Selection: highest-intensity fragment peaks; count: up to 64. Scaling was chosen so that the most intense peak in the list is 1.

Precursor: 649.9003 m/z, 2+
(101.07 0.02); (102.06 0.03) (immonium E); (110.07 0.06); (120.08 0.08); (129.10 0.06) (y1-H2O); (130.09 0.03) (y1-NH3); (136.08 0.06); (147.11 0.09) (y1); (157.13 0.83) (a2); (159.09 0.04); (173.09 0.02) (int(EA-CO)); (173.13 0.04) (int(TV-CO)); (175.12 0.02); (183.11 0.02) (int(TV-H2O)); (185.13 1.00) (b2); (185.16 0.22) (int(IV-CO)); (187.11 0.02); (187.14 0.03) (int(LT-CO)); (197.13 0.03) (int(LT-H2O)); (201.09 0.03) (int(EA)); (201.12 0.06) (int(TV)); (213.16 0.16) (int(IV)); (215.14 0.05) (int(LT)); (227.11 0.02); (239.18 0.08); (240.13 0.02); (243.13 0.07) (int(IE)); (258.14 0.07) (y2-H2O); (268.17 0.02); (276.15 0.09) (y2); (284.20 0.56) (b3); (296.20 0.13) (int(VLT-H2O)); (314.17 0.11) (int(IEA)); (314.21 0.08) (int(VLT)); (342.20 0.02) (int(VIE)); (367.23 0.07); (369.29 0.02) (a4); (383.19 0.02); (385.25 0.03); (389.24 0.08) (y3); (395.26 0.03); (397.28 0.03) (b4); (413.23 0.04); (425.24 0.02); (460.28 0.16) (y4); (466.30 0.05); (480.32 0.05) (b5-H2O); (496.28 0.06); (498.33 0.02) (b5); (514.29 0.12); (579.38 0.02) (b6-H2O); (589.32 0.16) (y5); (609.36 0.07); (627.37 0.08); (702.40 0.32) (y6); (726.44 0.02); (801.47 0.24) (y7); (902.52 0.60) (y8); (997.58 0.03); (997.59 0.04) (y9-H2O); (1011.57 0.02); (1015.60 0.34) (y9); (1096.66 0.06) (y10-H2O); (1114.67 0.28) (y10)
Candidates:
  AIVLTVIEAIEK - 99%
Precursor mass error: +0.3 ppm
Cleavages seen: 10 of 11
Protein match: Apolipoprotein Bb, tandem duplicate 1 isoform X1 (apobb.1, A0A8M2B7H0)
Organism: Danio rerio
Order taken from the database: A1-I2

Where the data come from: The sample comes from Danio rerio. Recorded for this sample: material: larval heads. Peptides were generated by digestion with trypsin. Analysis was carried out on Q Exactive. The peak lists were processed by MaxQuant, which moves fragments of known charge to their 1+ m/z.